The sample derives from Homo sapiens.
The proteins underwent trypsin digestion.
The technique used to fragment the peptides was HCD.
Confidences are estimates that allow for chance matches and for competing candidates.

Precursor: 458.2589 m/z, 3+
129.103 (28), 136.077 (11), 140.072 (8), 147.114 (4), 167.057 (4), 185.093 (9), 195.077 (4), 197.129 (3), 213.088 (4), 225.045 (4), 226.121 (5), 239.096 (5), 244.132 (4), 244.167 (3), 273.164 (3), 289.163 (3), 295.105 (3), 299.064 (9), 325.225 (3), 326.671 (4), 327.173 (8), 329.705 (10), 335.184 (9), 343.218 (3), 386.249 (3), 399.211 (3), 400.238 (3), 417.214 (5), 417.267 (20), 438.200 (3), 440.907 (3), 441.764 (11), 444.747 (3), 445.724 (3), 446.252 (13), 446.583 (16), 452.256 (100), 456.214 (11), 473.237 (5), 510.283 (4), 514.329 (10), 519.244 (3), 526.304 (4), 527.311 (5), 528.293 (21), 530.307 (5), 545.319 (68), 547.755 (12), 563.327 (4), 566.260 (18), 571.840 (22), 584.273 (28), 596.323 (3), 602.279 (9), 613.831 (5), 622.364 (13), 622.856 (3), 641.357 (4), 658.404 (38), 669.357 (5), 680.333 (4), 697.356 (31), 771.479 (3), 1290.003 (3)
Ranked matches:
* ETDKQILQNRK: 99%
Mods: none | Formula: C57H101N19O20 | Calculated mass: 1371.7470 Da | Backbone bonds with an ion: 7 of 10 | Observed mass: 1371.755 Da | Residues whose order the peaks leave open: K4-Q5, Q8-R10
Assignments: 452.256 = prec-H2O+++ | 545.319 = y4 | 658.404 = y5 | 697.356 = b6-H2O | 129.103 = y1-H2O | 584.273 = b5-H2O | 571.840 = y9++ | 528.293 = y4-NH3 | 622.364 = y10++ | 441.764 = y7-NH3++ | 456.214 = b4-H2O | 514.329 = y8++ | 329.705 = y5++ | 602.279 = b5 | 613.831 = b10++ | 473.237 = int. TDKQ | 527.311 = y4-H2O | 563.327 = y9-NH3++ | 244.132 = int. DK | 147.114 = y1 | 213.088 = b2-H2O | 343.218 = y8+++ | 399.211 = int. QNR | 386.249 = y6++ | 273.164 = y4++ | 400.238 = y3-NH3